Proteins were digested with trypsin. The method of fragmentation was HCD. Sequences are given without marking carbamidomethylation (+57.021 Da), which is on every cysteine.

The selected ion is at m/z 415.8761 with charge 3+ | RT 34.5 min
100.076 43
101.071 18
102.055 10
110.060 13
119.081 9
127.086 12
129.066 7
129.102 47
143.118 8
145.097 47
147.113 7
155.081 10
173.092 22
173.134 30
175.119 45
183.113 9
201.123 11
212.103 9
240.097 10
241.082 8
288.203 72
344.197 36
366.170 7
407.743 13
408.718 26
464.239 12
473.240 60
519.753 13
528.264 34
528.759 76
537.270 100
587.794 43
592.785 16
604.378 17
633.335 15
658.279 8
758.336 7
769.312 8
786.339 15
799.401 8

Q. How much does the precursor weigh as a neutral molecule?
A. 1244.606 Da, found by subtracting 1.00728 from the m/z and multiplying the difference by 3.

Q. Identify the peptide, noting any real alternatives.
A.
1. ATQEENRELR [confident]

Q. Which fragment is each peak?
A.
* 537.27 = y8²⁺
* 528.76 = y8-NH3²⁺
* 288.20 = y2
* 473.24 = y7²⁺
* 145.10 = a2
* 175.12 = y1
* 587.79 = y9²⁺
* 344.20 = y5²⁺
* 528.26 = y8-H2O²⁺
* 408.72 = y6²⁺
* 173.09 = b2
* 101.07 = imm. Q
* 464.24 = y7-H2O²⁺
* 102.06 = imm. E
* 155.08 = b2-H2O
* 799.40 = y6-NH3

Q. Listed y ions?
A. y1, y2, y5, y6, y7, y8 and y9.

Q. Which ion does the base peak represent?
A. The peak at m/z 537.270 is the ion y8²⁺, which here means the last 8 residues (QEENRELR), charge 2+.

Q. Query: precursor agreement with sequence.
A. The m/z should be 415.8776 in theory, so the error is -3.6 ppm.

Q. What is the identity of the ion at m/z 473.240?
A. Peak m/z 473.240 -> y7²⁺: the last 7 residues (EENRELR), charge 2+.